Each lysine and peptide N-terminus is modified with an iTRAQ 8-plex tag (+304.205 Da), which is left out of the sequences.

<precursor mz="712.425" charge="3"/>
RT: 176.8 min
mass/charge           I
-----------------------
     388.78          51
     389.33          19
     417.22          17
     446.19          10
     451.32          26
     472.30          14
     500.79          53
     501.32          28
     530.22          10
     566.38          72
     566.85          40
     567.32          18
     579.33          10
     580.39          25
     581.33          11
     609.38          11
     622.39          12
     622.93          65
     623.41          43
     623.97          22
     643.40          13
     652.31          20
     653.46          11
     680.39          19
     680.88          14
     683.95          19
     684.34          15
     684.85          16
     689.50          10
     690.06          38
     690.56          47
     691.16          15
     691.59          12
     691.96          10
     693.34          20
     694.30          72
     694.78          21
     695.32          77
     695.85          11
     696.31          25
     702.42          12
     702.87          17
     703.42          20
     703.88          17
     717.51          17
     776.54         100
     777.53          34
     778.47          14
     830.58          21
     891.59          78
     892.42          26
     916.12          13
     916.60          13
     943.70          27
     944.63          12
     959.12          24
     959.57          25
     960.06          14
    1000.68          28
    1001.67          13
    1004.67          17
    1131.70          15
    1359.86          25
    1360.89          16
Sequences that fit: {"DLAILLGMLDPVEK": "99%"}
PTMs: only the fixed ones | Molecular formula: C83[13C]14H167N21[15N]2O27S | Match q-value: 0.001 | Residues whose order the peaks leave open: D1-I4, P11-V12
Annotated peaks: y1 = 451.32, y2 = 580.39, y4 = 776.54, y4++ = 388.78, y5 = 891.59, y6 = 1004.67, b4 = 717.51, b5 = 830.58, b6 = 943.70, b7 = 1000.68, b7++ = 500.79, b8 = 1131.70, b8++ = 566.38, b9++ = 622.93, b10 = 1359.86, b10++ = 680.39, a4 = 689.50, y2 isotope = 581.33, y4 isotope = 777.53, y5 isotope = 892.42, b6 isotope = 944.63, b7 isotope = 1001.67, b10 isotope = 1360.89

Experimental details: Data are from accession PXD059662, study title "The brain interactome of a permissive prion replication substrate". The sample is from Mus musculus. Sample details: material: brain; treatment: in vivo formaldehyde crosslinking (transcardiac perfusion); extract: anti-PrP immunoprecipitation eluate (HuM-D18 Fab), tryptic peptides. The peptides come from proteins digested with trypsin. The peptide ions were fragmented by CID; the mass spectrometer was Orbitrap Fusion. Fragments were measured at unit resolution, so match them within 0.5 m/z.